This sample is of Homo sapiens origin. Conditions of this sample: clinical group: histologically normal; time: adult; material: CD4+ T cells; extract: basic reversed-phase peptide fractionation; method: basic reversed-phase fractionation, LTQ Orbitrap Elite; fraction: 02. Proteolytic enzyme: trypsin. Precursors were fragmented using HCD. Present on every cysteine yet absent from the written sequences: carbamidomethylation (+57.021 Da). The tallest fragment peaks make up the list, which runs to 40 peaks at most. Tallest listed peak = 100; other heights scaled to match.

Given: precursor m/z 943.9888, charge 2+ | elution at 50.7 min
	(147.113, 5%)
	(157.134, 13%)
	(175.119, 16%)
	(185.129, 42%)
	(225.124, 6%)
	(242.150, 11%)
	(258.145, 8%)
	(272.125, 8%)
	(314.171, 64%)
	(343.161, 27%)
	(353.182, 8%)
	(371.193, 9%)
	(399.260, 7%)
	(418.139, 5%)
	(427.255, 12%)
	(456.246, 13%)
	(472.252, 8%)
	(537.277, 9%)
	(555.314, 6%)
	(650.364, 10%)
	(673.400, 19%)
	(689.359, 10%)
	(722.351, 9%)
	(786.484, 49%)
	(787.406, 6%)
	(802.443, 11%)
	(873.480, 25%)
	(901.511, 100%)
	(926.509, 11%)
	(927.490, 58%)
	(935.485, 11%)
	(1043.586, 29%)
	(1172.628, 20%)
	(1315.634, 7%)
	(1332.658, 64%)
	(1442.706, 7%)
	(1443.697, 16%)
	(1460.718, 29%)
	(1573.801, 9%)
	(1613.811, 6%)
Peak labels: 147.113 -> y1+, 689.359 -> y5+, 802.443 -> y6+, 873.480 -> y7+, 1043.586 -> y9+, 1172.628 -> y10+, 1332.658 -> y11+, 1460.718 -> y12+, 1573.801 -> y13+, 787.406 -> y13++, 185.129 -> b2+, 314.171 -> b3+, 427.255 -> b4+, 555.314 -> b5+, 258.145 -> y2-NH3+, 926.509 -> y8-H2O+, 927.490 -> y8-NH3+, 1315.634 -> y11-NH3+, 1442.706 -> y12-H2O+, 1443.697 -> y12-NH3+, 722.351 -> y12-NH3++, 157.134 -> a2+, 399.260 -> a4+, 242.150 -> internal LQ, 353.182 -> internal ELQ-H2O, 371.193 -> internal ELQ, 418.139 -> internal QCE
Leading candidate: LAELQCEVAALREEQK
How sure: 99%
Chemical formula: C79H135N23O28S
Theoretical neutral mass: 1885.9568 Da
Bonds covered: 10 of 15
Protein: RAS protein activator like-3 (RASAL3, Q86YV0)
Protein positions: 891-906
Taxon: Homo sapiens
Measured neutral mass: 1885.963 Da
Order not shown by the fragments: L1-A2, V8-A9, R12-Q15